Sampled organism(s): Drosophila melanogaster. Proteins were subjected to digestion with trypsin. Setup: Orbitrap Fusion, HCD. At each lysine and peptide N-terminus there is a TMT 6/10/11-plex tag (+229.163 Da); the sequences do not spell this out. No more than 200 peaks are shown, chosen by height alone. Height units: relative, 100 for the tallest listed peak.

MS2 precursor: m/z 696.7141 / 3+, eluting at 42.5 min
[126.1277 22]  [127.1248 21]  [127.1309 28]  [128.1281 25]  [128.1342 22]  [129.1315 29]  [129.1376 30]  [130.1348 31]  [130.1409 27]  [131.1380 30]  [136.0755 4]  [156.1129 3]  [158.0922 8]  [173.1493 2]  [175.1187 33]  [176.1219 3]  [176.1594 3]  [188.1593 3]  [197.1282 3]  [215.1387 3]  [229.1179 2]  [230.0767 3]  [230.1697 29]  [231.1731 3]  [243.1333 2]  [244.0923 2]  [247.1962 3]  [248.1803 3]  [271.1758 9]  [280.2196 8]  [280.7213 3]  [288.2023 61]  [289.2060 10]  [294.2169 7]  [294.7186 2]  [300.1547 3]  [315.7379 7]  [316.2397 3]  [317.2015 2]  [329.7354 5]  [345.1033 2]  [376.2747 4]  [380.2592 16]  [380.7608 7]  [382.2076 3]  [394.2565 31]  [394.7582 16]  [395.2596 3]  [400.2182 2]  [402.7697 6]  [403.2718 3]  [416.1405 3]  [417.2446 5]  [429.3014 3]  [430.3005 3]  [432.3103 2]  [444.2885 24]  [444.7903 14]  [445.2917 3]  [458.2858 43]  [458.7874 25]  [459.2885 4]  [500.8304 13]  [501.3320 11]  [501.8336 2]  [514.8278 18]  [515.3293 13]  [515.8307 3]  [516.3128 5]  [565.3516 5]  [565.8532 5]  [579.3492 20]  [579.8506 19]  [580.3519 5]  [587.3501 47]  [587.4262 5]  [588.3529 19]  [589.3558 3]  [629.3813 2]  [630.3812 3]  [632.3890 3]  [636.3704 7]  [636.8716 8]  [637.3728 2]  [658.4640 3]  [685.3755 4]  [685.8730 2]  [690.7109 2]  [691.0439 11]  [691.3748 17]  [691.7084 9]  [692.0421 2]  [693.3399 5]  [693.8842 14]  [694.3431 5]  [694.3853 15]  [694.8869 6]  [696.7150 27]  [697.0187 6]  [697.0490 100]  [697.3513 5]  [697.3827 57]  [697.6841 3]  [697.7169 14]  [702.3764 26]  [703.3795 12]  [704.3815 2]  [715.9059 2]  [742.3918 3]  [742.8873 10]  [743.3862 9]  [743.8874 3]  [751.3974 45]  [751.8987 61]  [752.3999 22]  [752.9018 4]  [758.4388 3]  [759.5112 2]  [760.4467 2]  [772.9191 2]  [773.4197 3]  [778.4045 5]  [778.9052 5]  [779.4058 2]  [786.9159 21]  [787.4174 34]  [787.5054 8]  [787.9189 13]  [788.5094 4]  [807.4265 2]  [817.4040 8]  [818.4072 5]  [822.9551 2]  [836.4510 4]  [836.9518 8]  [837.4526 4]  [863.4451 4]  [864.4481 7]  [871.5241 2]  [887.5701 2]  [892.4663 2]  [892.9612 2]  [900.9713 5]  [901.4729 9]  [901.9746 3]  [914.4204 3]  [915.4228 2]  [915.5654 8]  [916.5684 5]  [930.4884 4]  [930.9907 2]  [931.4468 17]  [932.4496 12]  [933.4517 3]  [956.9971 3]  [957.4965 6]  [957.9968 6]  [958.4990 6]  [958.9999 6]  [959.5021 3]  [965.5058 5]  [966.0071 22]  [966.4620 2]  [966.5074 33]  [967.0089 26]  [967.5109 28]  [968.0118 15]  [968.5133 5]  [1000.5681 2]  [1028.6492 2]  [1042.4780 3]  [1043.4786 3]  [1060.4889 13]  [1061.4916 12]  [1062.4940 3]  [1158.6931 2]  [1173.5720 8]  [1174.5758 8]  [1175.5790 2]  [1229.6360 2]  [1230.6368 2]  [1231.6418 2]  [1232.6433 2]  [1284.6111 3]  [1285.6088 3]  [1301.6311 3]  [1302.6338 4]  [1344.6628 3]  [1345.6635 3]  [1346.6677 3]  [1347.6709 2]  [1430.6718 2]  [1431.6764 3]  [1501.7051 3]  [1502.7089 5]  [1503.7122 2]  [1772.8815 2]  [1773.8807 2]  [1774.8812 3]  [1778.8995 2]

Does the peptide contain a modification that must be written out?
No, none.

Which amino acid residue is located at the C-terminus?
Arginine [R].

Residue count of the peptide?
It has 14 residues.

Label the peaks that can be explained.
126.1277 reporter ion, 127.1248 reporter ion, 127.1309 reporter ion, 128.1281 reporter ion, 128.1342 reporter ion, 129.1315 reporter ion, 129.1376 reporter ion, 130.1348 reporter ion, 130.1409 reporter ion, 131.1380 reporter ion, 158.0922 y1-NH3, 175.1187 y1, 176.1219 y1 13C, 215.1387 internal LE-CO, 229.1179 internal VE, 230.0767 internal ND, 230.1697 intact tag, 231.1731 intact tag 13C, 243.1333 internal LE, 244.0923 internal EN, 271.1758 y2-NH3, 288.2023 y2, 289.2060 y2 13C, 294.2169 b1^2+, 294.7186 b1^2+ 13C, 300.1547 internal AVE, 329.7354 b2^2+, 345.1033 internal NDD, 394.2565 b3^2+, 394.7582 b3^2+ 13C, 395.2596 b3^2+ 13C2, 400.2182 y3-NH3, 416.1405 internal NDDA, 417.2446 y3, 458.2858 b4^2+, 458.7874 b4^2+ 13C, 459.2885 b4^2+ 13C2, 514.8278 b5^2+, 515.3293 b5^2+ 13C, 515.8307 b5^2+ 13C2, 516.3128 y4, 579.3492 b6^2+, 579.8506 b6^2+ 13C, 580.3519 b6^2+ 13C2, 587.3501 y5, 587.4262 b1, 588.3529 y5 13C, 589.3558 y5 13C2, 636.3704 b7^2+, 636.8716 b7^2+ 13C, 637.3728 b7^2+ 13C2, 658.4640 b2, 685.3755 b8-NH3^2+, 685.8730 b8-NH3^2+ 13C, 690.7109 precursor-H2O^3+, 691.0439 precursor-NH3^3+, 691.3748 precursor-NH3^3+ 13C, 691.7084 precursor-NH3^3+ 13C2, 692.0421 precursor-NH3^3+ 13C3, 693.8842 b8^2+, 694.3853 b8^2+ 13C, 694.8869 b8^2+ 13C2, 696.7150 precursor^3+, 702.3764 y6, 703.3795 y6 13C, 704.3815 y6 13C2, 742.3918 b9-H2O^2+, 742.8873 b9-NH3^2+, 743.3862 b9-NH3^2+ 13C, 743.8874 b9-NH3^2+ 13C2, 751.3974 b9^2+, 751.8987 b9^2+ 13C, 752.3999 b9^2+ 13C2, 752.9018 b9^2+ 13C3, 759.5112 a3, 778.4045 b10-NH3^2+, 778.9052 b10-NH3^2+ 13C, 779.4058 b10-NH3^2+ 13C2, 786.9159 b10^2+, 787.4174 b10^2+ 13C, 787.5054 b3, 787.9189 b10^2+ 13C2, 788.5094 b3 13C, 817.4040 y7, 818.4072 y7 13C, 836.4510 b11^2+, 836.9518 b11^2+ 13C, 837.4526 b11^2+ 13C2, 887.5701 a4, 892.4663 b12-NH3^2+, 892.9612 b12-NH3^2+ 13C, 900.9713 b12^2+, 901.4729 b12^2+ 13C, 901.9746 b12^2+ 13C2, 914.4204 y8-NH3, 915.4228 y8-NH3 13C, 915.5654 b4, 916.5684 b4 13C, 931.4468 y8, 932.4496 y8 13C, 933.4517 y8 13C2, 1028.6492 b5, 1042.4780 y9-H2O, 1043.4786 y9-H2O 13C, 1060.4889 y9, 1061.4916 y9 13C, 1062.4940 y9 13C2, 1173.5720 y10, 1174.5758 y10 13C, 1175.5790 y10 13C2, 1284.6111 y11-NH3, 1285.6088 y11-NH3 13C, 1301.6311 y11, 1302.6338 y11 13C, 1430.6718 y12, 1431.6764 y12 13C, 1501.7051 y13, 1502.7089 y13 13C, 1503.7122 y13 13C2

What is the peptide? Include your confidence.
KAEQLENDDAVEIR
Chance of being right: 99%

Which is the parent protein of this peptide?
Protein tudor (tud, P25823), residues 589 to 602.

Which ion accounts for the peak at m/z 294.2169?
m/z 294.2169 corresponds to b1^2+, i.e. the first residue (K), charge 2+.